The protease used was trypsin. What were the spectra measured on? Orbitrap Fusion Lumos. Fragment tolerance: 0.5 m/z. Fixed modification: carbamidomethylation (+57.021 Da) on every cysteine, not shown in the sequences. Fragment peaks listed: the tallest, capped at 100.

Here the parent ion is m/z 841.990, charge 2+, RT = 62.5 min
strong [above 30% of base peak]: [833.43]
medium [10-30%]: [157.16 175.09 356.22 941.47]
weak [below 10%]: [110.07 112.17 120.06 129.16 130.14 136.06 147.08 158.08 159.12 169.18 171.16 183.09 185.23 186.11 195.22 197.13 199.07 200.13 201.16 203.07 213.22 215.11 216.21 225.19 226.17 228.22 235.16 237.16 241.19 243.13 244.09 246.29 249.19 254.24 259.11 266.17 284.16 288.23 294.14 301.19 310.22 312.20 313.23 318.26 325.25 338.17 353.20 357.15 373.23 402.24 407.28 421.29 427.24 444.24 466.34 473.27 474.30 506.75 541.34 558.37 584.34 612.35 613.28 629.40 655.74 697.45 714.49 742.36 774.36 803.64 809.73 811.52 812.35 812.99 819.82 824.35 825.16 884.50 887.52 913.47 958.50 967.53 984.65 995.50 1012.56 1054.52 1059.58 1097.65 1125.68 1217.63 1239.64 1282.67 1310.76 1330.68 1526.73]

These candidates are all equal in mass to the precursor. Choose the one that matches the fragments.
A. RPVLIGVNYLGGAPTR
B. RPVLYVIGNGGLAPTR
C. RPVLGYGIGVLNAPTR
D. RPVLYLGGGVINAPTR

D fits best. Count the b and y ions that match: 17 for A, 17 for B, 17 for C and 22 for D.

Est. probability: 0.99
Annotated peaks:
129.16  a1
136.06  imm(Y)
157.16  y1-18
175.09  y1
226.17  a2
237.16  b2-17
254.24  b2
259.11  y2-17
325.25  a3
353.20  b3
356.22  y3-17
357.15  y3-17+i
373.23  y3
427.24  y4-17
444.24  y4
466.34  b4
558.37  y5
612.35  b5-17
629.40  b5
714.49  a6
742.36  b6
833.43  precursor-18^2
884.50  y9
913.47  b9
941.47  y10
995.50  b10-17
1012.56  b10
1054.52  y11
1097.65  a11
1125.68  b11
1217.63  y12
1239.64  b12
1310.76  b13
1330.68  y13